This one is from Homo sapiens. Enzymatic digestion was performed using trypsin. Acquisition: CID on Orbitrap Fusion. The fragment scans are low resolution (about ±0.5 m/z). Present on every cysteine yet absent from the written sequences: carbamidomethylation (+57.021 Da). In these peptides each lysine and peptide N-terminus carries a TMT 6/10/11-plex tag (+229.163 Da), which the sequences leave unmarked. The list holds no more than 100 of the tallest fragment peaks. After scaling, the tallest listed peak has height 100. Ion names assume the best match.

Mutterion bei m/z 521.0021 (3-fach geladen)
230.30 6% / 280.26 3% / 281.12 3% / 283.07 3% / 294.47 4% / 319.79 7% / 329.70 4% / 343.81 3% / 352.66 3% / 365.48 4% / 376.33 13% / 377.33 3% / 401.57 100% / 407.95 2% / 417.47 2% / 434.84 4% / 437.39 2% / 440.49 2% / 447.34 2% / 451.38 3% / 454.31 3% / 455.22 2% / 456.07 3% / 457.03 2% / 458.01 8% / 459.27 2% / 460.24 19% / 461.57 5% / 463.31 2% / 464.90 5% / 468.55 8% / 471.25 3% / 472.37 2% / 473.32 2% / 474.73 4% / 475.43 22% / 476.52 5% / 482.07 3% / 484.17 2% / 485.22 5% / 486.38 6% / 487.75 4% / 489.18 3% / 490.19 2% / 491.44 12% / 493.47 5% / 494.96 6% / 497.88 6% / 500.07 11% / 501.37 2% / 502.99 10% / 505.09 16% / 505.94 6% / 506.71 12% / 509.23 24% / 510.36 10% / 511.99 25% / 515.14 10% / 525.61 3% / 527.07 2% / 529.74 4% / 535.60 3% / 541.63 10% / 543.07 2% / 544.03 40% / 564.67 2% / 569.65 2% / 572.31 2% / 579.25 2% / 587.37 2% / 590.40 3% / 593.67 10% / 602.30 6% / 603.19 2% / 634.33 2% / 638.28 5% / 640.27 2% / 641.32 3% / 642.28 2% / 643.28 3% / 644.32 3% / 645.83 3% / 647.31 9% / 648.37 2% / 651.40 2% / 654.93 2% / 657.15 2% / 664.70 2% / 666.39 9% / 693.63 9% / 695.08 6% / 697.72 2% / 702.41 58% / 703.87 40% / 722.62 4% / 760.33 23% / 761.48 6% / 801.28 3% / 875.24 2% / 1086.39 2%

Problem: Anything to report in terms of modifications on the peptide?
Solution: Nope.

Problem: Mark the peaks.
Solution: 376.33 (y1 +K), 475.43 (y2 +V), 590.40 (y3 +D), 647.31 (y4 +G), 760.33 (y5 +L), 487.75 (y7^2+ +VD), 587.37 (b1 +K), 401.57 (b3^2+ +VD), 486.38 (b5^2+ +LG), 544.03 (b6^2+ +D), 593.67 (b7^2+ +V), 515.14 (precursor-H2O^3+), 377.33 (y1 13C), 476.52 (y2 13C), 648.37 (y4 13C), 761.48 (y5 13C)

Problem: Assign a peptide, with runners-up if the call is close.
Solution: KVDLGDVK
Confidence in the match: 99%

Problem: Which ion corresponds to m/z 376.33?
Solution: That's y1 at m/z 376.33, in other words the last residue (K), charge 1+.

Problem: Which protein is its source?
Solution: F-box only protein 30 (FBXO30, Q8TB52), residues 369 to 376.

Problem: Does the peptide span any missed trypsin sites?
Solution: 1, namely after K1.